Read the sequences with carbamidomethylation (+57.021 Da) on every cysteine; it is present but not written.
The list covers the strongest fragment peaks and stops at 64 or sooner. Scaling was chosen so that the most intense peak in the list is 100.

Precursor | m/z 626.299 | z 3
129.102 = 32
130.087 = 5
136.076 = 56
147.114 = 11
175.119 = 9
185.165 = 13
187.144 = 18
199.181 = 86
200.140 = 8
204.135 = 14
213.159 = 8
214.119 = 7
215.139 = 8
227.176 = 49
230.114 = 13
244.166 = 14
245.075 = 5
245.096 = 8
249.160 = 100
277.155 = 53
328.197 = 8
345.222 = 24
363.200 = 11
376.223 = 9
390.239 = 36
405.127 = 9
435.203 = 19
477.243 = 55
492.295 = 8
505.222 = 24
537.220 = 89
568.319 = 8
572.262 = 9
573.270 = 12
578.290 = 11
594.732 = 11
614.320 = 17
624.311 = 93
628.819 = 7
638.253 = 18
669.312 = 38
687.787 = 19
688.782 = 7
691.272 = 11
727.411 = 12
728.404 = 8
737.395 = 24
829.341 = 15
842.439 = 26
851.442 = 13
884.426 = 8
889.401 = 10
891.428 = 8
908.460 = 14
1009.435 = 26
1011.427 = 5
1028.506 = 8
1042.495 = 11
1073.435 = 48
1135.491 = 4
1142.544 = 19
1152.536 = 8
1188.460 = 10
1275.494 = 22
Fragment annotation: 147.114 -> y(1) +K | 435.203 -> y(3) +CQ | 572.262 -> y(4) +H | 669.312 -> y(5) +P | 829.341 -> y(6) +C | 1073.435 -> y(8) +PM[+15.9949] | 537.220 -> y(8)++ | 1188.460 -> y(9) +D | 594.732 -> y(9)++ | 1275.494 -> y(10) +S | 638.253 -> y(10)++ | 687.787 -> y(11)++ +V | 227.176 -> b(2) +IL | 390.239 -> b(3) +Y | 129.102 -> y(1)-H2O | 130.087 -> y(1)-NH3 | 1009.435 -> y(8)-CH4SO | 505.222 -> y(8)-CH4SO++ | 199.181 -> a(2) | 376.223 -> int. YIV | 405.127 -> int. PM[+15.9949]C | 136.076 -> imm. Y
Proposed peptides:
* ILYIVSDPM[+15.9949]CPHCQK: 99%
Modified residues: oxidation on M9; Elemental formula: C81H129N21O24S3; Intensity explained: 47%; Precursor neutral mass: 1875.875 Da; Order not fixed by the main ion series: P8-M9, C13-Q14
Probable co-eluting peptide: KAQTQGLDEGNLFNSTR [z=3] - 175.119 -> y(1) | 200.140 -> b(2) | 328.197 -> b(3) | 363.200 -> y(3) | 477.243 -> y(4) | 624.311 -> y(5) | 727.411 -> b(7) | 737.395 -> y(6) | 842.439 -> b(8) | 851.442 -> y(7) | 908.460 -> y(8) | 1028.506 -> b(10) | 1142.544 -> b(11) | 1152.536 -> y(10)

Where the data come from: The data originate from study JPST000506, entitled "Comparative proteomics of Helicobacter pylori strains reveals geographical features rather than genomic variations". The sample: organism: Helicobacter pylori. The proteins underwent trypsin digestion.